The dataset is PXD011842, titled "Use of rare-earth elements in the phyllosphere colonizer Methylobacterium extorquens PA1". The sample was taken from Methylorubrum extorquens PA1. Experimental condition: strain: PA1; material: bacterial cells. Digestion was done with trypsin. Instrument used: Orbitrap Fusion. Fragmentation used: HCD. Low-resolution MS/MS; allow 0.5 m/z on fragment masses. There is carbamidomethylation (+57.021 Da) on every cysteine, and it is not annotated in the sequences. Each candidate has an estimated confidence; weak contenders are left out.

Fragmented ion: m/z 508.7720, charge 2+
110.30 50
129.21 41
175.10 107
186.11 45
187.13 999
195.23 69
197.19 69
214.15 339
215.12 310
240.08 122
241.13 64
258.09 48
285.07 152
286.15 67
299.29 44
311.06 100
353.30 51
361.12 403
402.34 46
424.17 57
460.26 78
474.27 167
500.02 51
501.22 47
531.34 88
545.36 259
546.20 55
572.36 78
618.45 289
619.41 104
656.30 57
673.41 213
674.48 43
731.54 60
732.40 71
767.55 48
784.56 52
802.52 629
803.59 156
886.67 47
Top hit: TIEQAIADR (confidence 99%)
Mods: none | Calculated mass: 1015.5298 Da | Bonds covered: 6 of 8 | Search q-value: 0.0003 | Observed mass: 1015.529 Da
Peak annotations:
| m/z | ion |
|---|---|
| 175.10 | y(1) |
| 187.13 | a(2) |
| 197.19 | b(2)-H2O |
| 361.12 | y(3) |
| 474.27 | y(4) |
| 545.36 | y(5) |
| 546.20 | y(5)+i |
| 673.41 | y(6) |
| 674.48 | y(6)+i |
| 802.52 | y(7) |
| 803.59 | y(7)+i |